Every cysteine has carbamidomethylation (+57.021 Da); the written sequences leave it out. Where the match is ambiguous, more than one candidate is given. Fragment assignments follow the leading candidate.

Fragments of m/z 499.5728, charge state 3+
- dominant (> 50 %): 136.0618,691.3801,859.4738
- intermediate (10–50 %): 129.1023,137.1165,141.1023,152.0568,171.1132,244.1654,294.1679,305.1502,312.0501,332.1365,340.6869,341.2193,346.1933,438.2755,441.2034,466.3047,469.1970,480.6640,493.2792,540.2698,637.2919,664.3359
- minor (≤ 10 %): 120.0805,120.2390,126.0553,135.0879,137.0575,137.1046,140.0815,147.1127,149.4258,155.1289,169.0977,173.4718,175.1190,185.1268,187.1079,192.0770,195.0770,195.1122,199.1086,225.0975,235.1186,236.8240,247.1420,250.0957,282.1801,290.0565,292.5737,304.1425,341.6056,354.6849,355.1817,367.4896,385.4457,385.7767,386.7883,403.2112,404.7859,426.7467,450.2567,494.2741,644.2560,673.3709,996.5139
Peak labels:
ion	m/z
y1 +R[Label:13C(6)15N(4)]	185.13
y2 +P	282.18
y4 +PN	493.28
y4^2	247.14
y6 +PT	691.38
y6^2	346.19
y8 +PA	859.47
y9 +H	996.51
y6-H2O	673.37
b2-H3PO4	169.10
b4-H3PO4	403.21
b5-H3PO4	540.27
b7-H3PO4^2	354.68
b7-H3PO4^2 isotope	355.18
y4 isotope	494.27
Proposed peptide: VS[Phospho]PHHPAPTPNPR[Label:13C(6)15N(4)] (0.99)
PTMs: phosphorylation on S2 and a heavy SILAC label on R13; Chemical formula: C56[13C]6H96N17[15N]4O20P; Theoretical neutral mass: 1495.6961 Da; Source protein: Runt-related transcription factor 1 (RUNX1, Q01196); Taxon: Homo sapiens; Order taken from the database: V1-H4, P6-A7, P8-T9, P10-N11

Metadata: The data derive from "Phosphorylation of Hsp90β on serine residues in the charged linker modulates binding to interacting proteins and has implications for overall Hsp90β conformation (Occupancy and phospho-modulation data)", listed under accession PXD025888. Organism: Homo sapiens. The measurements were made on Orbitrap Fusion.